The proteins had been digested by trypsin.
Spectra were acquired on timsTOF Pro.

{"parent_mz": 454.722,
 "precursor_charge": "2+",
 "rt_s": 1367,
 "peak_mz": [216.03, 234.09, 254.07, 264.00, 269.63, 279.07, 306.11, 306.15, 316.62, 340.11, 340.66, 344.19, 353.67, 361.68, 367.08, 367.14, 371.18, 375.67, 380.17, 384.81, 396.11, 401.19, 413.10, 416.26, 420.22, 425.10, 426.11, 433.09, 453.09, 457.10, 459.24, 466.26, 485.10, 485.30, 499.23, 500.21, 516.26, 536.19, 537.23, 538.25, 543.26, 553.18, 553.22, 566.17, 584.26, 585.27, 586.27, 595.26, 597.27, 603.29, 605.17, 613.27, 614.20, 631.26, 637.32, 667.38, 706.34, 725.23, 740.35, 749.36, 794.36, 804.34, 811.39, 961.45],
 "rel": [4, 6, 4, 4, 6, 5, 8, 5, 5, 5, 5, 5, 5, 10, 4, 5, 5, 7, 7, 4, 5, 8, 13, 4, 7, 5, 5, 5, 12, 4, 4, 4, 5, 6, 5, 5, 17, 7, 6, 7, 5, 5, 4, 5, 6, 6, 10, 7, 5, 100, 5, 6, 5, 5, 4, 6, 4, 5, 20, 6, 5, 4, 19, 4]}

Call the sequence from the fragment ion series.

The precursor at m/z 454.722 with charge 2+ has a neutral mass of 907.429 Da.

y ladder, read from the C-terminal end, beginning with water plus a proton (19.018):
y(n) 459.24: +440.22 = an unread stretch
y(n) 516.26: +57.02 = G
y(n) 603.29: +87.03 = S
y(n) 740.35: +137.06 = H
y(n) 811.39: +71.04 = A
Difference between MH+ and the last y ion: 97.05 = P

Reading from the N-terminal end, the b series starts at a proton (1.007):
b(n) 306.15: +305.14 = an unread stretch
b(n) 597.27: +291.12 = possibly Q + Y (order not shown)
The gap from the last b ion to the whole peptide (MH+, less water) is 293.16, which corresponds to possibly H + R (order not shown)

b 597.27 plus y 459.24 differs from the neutral mass plus two protons by 147.07 = F

Partial sequence: PAHSGF{293.16}.

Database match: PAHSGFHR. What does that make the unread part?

HR accounts for the 293.16 gap (calc. 293.160).
Its calculated mass is 907.441 Da, and the precursor gives 907.429.

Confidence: 99%
Fragment matches: 459.24 y3, 516.26 y4, 603.29 y5, 740.35 y6, 811.39 y7, 306.15 b3, 597.27 b6, 499.23 y4-NH3, 585.27 y5-H2O, 361.68 y6-H2O²⁺, 794.36 y7-NH3